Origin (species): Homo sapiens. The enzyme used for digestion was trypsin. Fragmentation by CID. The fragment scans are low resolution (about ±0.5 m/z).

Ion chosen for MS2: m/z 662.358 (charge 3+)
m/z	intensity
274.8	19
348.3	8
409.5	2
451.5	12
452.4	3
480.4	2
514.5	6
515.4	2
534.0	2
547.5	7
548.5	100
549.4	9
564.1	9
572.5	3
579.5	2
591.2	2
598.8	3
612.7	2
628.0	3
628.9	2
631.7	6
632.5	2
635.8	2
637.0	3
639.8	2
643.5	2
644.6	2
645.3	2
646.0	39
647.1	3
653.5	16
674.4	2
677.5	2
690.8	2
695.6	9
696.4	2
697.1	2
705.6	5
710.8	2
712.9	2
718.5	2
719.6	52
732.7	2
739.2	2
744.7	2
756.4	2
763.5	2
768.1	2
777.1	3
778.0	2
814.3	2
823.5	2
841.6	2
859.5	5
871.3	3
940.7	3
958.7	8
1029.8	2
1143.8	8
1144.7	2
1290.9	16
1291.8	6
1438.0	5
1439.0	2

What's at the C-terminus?
Lysine (K).

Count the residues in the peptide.
15 residues.

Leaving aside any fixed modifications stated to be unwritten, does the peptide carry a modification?
The answer is yes: a TMTpro tag on K15.

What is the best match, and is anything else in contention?
ITSEAEDLVANFFPK(+304.21)
ID confidence: near certain
Could also be: -

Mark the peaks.
274.8 is y2++, 451.5 is y1, 452.4 is y1 isotope, 514.5 is y6++, 548.5 is y2, 549.4 is y2 isotope, 564.1 is y7++, 572.5 is b11++, 631.7 is b6, 637.0 is b12-H2O++, 646.0 is b12++, 695.6 is y3, 710.8 is b13-H2O++, 719.6 is b13++, 859.5 is b8, 940.7 is b9-H2O, 958.7 is b9, 1029.8 is b10, 1143.8 is b11, 1144.7 is b11 isotope, 1290.9 is b12, 1291.8 is b12 isotope, 1438.0 is b13, 1439.0 is b13 isotope

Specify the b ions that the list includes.
b6, b8, b9, b10, b11, b12 and b13.

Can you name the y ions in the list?
y1, y2, y3, y6 and y7.